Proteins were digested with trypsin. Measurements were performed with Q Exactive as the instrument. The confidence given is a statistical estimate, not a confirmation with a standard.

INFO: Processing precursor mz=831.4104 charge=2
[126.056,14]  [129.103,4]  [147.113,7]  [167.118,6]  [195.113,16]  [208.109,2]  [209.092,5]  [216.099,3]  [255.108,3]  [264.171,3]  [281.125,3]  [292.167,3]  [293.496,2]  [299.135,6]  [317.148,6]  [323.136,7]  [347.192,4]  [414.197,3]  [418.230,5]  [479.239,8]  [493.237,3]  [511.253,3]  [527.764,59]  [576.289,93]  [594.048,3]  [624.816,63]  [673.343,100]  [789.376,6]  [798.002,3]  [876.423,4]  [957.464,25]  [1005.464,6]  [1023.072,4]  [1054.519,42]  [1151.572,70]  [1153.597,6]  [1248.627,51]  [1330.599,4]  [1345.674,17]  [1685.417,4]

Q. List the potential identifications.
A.
* TSQPPPPPAGANEAAEK (99%)

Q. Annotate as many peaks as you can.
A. 147.113 is y1; 347.192 is y3; 418.230 is y4; 789.376 is y8; 957.464 is y10; 479.239 is y10(2+); 1054.519 is y11; 527.764 is y11(2+); 1151.572 is y12; 576.289 is y12(2+); 1248.627 is y13; 624.816 is y13(2+); 1345.674 is y14; 673.343 is y14(2+); 317.148 is b3; 414.197 is b4; 511.253 is b5; 129.103 is y1-H2O; 299.135 is b3-H2O; 493.237 is b5-H2O; 167.118 is int. PP-CO; 195.113 is int. PP; 216.099 is int. SQ; 292.167 is int. PPP

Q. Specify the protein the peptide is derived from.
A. biotin synthase (FUG_LOCUS431632, A0A4E9EF55, Gibberella zeae), residues 45 to 61.